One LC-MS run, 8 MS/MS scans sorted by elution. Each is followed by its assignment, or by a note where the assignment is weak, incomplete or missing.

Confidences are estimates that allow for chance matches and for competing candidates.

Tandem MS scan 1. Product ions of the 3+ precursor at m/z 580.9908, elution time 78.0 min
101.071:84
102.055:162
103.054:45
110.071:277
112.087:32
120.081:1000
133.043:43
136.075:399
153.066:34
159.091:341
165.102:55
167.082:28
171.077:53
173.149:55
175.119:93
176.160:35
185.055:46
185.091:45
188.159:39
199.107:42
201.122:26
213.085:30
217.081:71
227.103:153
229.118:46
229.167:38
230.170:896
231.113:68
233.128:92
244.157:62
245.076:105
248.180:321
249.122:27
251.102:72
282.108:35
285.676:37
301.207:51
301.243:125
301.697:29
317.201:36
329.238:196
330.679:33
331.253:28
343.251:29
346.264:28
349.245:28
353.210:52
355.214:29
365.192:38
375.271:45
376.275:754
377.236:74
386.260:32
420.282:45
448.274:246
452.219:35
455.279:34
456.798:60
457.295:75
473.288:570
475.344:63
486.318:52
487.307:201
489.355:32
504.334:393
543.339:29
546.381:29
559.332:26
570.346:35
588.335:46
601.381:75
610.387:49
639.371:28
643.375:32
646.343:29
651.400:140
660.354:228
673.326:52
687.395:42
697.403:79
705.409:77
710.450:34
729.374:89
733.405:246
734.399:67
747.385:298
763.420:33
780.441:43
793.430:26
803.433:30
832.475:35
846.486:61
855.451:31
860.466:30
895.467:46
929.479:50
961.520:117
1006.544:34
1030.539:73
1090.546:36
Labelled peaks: 376.28 y1, 504.33 y2, 651.40 y3, 780.44 y4, 895.47 y5, 329.24 b1, 457.30 b2, 570.35 b3, 733.41 b4, 846.49 b5, 961.52 b6, 1090.55 b7, 487.31 y2-NH3, 244.16 y2-NH3 2+, 763.42 y4-NH3, 301.24 a1, 705.41 a4, 101.07 immonium Q, 102.06 immonium E, 120.08 immonium F, 136.08 immonium Y, 230.17 tag ion
Ranked matches:
1. (+229.16)-VQP(+15.99)YLDEFQK(+229.16)	0.50

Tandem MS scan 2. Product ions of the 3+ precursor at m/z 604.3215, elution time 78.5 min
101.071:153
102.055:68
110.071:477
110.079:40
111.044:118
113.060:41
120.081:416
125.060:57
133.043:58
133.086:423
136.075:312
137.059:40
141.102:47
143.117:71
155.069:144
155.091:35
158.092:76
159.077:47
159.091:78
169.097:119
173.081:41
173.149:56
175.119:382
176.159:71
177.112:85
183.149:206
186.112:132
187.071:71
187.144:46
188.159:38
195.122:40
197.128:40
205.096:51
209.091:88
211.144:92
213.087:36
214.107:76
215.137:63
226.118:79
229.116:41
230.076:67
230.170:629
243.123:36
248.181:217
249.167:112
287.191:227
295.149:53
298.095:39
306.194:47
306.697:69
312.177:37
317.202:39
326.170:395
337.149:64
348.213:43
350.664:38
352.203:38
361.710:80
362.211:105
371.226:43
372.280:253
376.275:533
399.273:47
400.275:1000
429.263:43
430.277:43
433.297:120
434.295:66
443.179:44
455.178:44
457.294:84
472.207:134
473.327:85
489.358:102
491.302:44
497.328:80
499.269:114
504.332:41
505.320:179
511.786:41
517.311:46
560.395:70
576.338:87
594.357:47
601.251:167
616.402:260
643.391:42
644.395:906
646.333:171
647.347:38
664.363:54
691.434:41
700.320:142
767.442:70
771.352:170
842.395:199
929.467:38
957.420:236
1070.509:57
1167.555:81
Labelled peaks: 175.12 y1, 312.18 y2, 472.21 y3, 601.25 y4, 700.32 y5, 350.66 y5 2+, 771.35 y6, 842.40 y7, 957.42 y8, 1070.51 y9, 1167.56 y10, 287.19 b1, 400.28 b2, 497.33 b3, 644.40 b4, 158.09 y1-NH3, 295.15 y2-NH3, 455.18 y3-NH3, 372.28 a2, 616.40 a4, 326.17 int PLD, 102.06 immonium E, 110.07 immonium H, 120.08 immonium F, 133.04 immonium C(cam), 230.17 tag ion
Ranked matches:
1. (+229.16)-GIPFPLDAAVEC(+57.02)HR	0.99
Matched intensity: 51%
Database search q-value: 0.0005

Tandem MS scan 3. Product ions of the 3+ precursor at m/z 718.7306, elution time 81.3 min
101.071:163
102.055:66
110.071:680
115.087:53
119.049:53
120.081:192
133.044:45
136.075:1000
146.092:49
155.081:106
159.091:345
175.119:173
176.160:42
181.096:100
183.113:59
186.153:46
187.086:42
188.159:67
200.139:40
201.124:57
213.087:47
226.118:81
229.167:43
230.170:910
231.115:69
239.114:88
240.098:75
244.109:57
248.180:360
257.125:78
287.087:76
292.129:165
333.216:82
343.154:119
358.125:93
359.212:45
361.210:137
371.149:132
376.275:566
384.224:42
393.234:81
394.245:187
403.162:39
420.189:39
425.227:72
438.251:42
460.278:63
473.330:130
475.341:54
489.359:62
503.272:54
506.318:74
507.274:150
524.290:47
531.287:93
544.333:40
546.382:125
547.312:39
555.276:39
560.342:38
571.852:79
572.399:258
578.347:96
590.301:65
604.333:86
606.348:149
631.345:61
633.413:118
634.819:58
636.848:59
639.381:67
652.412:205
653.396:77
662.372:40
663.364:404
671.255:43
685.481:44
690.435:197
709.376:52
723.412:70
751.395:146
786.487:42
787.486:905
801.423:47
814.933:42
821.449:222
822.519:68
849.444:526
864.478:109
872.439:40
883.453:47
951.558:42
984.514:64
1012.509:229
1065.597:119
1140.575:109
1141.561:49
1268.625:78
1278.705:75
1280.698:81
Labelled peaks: 376.28 y1, 489.36 y2, 546.38 y3, 633.41 y4, 690.44 y5, 787.49 y6, 394.25 y6 2+, 393.23 b1, 663.36 b4, 849.44 b5, 1012.51 b6, 1140.58 b7, 1268.63 b8, 821.45 a5, 984.51 a6, 420.19 int YQQ, 101.07 immonium Q, 136.08 immonium Y, 159.09 immonium W, 230.17 tag ion
Ranked matches:
1. (+229.16)-YGVNWYQQVPGSGLK(+229.16)	0.99
Matched intensity: 47%
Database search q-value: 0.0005

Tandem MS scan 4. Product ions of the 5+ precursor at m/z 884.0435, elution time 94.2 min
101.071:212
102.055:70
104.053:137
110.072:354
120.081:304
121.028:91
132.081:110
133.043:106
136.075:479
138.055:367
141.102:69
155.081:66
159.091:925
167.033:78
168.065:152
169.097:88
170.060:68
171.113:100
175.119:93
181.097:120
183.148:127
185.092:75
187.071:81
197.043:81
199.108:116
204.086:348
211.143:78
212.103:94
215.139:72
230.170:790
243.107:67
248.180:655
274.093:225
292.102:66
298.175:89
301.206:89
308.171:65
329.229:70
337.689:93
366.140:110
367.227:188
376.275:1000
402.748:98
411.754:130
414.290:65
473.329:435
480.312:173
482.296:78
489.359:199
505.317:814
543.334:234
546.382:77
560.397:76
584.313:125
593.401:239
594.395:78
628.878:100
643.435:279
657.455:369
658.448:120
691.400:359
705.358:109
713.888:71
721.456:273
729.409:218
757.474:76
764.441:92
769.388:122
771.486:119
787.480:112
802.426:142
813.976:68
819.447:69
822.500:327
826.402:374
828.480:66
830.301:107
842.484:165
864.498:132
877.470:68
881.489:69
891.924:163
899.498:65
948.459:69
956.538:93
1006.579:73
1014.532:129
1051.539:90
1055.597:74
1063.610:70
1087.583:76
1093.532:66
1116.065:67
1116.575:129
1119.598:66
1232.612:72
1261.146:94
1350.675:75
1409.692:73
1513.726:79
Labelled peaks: 376.28 y1, 505.32 y2, 691.40 y3, 819.45 y4, 1350.68 y9, 1513.73 y10, 1116.07 y17 2+, 367.23 b1, 480.31 b2, 593.40 b3, 721.46 b4, 822.50 b5, 411.75 b5 2+, 1006.58 b7, 1063.61 b8, 1409.69 b11, 705.36 b11 2+, 769.39 b12 2+, 826.40 b13 2+, 891.92 b14 2+, 948.46 b15 2+, 337.69 y3-NH3 2+, 802.43 y4-NH3, 402.75 b5-H2O 2+, 1232.61 b21-H2O 2+, 171.11 int IG, 181.10 int TP-H2O, 185.09 int PS, 187.07 int GE, 199.11 int TP, 243.11 int QN, 298.18 int PTV, 308.17 int AVH, 482.30 int PTVIA, 101.07 immonium Q, 102.06 immonium E, 104.05 immonium M, 110.07 immonium H, 133.04 immonium C(cam), 136.08 immonium Y, 159.09 immonium W, 230.17 tag ion, 1116.58 y17 2+ isotope
Ranked matches:
1. (+229.16)-HLIQTPSGC(+57.02)GEQNMIGMTPTVIAVHYLDSTDQWEK(+229.16) isolated at M+1	0.99
Matched intensity: 54%
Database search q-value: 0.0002

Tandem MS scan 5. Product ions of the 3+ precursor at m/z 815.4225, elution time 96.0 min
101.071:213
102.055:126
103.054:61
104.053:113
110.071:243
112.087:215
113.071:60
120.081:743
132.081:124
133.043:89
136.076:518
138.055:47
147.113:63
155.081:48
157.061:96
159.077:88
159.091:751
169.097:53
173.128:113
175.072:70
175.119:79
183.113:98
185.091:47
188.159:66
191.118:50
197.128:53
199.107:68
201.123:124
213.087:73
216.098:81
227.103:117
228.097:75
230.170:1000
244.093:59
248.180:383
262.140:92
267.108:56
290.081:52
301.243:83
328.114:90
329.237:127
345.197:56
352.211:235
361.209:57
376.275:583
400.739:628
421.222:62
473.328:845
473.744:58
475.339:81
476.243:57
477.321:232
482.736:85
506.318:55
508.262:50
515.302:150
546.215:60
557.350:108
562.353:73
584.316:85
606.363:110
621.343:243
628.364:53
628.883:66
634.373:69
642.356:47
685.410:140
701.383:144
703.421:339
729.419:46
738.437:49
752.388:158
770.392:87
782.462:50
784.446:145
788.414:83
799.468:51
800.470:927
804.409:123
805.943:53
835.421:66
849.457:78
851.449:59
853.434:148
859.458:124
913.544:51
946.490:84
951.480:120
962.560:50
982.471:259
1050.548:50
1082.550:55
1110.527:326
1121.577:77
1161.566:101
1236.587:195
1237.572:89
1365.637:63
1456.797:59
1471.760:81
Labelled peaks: 376.28 y1, 477.32 y2, 606.36 y3, 703.42 y4, 352.21 y4 2+, 800.47 y5, 400.74 y5 2+, 913.54 y6, 506.32 b2, 621.34 b3, 752.39 b4, 853.43 b5, 982.47 b6, 1110.53 b7, 685.41 y4-H2O, 782.46 y5-H2O, 835.42 b5-H2O, 1365.64 b9-H2O, 101.07 immonium Q, 102.06 immonium E, 104.05 immonium M, 136.08 immonium Y, 159.09 immonium W, 230.17 tag ion
Ranked matches:
1. (+229.16)-YLDMTEQWSM(+15.99)LPPETK(+229.16) isolated at M+1	0.85
2. (+229.16)-YLDMTEQW(+15.99)SMLPPETK(+229.16) isolated at M+1	0.05
Same sequence; the site is what is uncertain.
Matched intensity: 48%
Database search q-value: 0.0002

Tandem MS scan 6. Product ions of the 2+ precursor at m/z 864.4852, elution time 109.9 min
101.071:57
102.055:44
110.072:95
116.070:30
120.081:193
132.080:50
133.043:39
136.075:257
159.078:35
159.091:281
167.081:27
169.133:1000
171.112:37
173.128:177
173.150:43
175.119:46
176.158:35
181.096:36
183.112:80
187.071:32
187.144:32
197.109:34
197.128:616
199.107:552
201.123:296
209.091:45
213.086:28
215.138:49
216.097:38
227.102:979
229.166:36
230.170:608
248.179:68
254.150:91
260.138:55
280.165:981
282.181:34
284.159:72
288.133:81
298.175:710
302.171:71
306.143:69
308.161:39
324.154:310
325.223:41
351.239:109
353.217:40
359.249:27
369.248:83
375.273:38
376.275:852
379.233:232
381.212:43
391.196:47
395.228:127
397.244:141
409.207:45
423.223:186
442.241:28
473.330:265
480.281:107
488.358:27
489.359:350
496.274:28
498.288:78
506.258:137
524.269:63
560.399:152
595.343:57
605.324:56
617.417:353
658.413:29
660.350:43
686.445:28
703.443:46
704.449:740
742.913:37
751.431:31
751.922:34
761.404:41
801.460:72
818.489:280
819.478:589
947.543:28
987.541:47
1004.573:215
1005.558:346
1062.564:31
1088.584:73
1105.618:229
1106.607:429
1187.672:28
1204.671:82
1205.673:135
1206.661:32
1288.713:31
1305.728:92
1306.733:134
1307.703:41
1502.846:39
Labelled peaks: 376.28 y1, 489.36 y2, 560.40 y3, 617.42 y4, 704.45 y5, 818.49 y6, 1004.57 y7, 1105.62 y8, 1305.73 y10, 751.43 y12 2+, 227.10 b2, 324.15 b3, 423.22 b4, 524.27 b5, 359.25 y1-NH3, 686.45 y5-H2O, 801.46 y6-NH3, 987.54 y7-NH3, 1088.58 y8-NH3, 1288.71 y10-NH3, 742.91 y12-NH3 2+, 209.09 b2-H2O, 306.14 b3-H2O, 506.26 b5-H2O, 605.32 b6-H2O, 199.11 a2, 395.23 a4, 496.27 a5, 216.10 int SGA, 280.17 int PVT-H2O, 284.16 int TVT-H2O, 298.18 int PVT, 302.17 int TVT, 397.24 int PVTV, 498.29 int PVTVT, 102.06 immonium E, 159.09 immonium W, 230.17 tag ion, 1306.73 y10 isotope
Ranked matches:
1. PEPVTVTWNSGALK(+229.16)	0.90
Matched intensity: 58%
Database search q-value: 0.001

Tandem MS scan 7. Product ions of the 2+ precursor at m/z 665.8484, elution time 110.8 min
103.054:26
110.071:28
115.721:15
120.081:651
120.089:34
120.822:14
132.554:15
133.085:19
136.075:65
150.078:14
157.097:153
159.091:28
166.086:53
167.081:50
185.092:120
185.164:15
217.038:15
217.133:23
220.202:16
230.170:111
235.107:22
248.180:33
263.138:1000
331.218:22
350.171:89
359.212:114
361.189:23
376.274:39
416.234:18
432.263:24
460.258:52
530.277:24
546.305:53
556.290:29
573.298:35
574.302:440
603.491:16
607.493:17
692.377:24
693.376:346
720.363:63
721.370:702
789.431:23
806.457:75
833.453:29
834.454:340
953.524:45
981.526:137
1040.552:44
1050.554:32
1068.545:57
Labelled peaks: 166.09 y1, 263.14 y2, 350.17 y3, 359.21 b1, 460.26 b2, 574.30 b3, 721.37 b4, 834.45 b5, 981.53 b6, 1068.55 b7, 556.29 b3-H2O, 331.22 a1, 432.26 a2, 546.31 a3, 693.38 a4, 806.46 a5, 953.52 a6, 1040.55 a7, 157.10 int SP-CO, 167.08 int SP-H2O, 185.09 int SP, 235.11 int FS, 120.08 immonium F, 230.17 tag ion
Ranked matches:
1. (+229.16)-ETNFIFSPF	0.99
Matched intensity: 87%
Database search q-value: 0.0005

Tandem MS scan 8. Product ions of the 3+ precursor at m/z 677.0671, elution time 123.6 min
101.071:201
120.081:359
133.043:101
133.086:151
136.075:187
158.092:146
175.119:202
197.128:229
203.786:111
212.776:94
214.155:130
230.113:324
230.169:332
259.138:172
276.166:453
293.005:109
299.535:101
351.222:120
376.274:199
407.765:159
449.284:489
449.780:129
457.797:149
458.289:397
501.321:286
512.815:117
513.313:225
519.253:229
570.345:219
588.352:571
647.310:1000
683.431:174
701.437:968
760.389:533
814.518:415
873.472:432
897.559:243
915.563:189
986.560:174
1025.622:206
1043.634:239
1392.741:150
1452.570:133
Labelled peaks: 175.12 y1, 276.17 y2, 519.25 y5, 647.31 y7, 760.39 y8, 873.47 y9, 986.56 y10, 501.32 b3, 588.35 b4, 701.44 b5, 814.52 b6, 915.56 b7, 1043.63 b8, 158.09 y1-NH3, 259.14 y2-NH3, 570.35 b4-H2O, 683.43 b5-H2O, 897.56 b7-H2O, 1025.62 b8-H2O, 230.11 int TQ, 101.07 immonium Q, 230.17 tag ion
Ranked matches:
1. (+229.16)-SIASLLTQILLGAGGETR	0.99
Matched intensity: 67%
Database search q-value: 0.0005

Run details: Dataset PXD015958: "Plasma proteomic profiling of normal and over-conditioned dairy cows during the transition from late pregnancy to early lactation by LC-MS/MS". The analysed material came from Bos taurus. Experimental condition: strain: Holstein; material: blood plasma. Digested with trypsin. The instrument was Q Exactive Plus.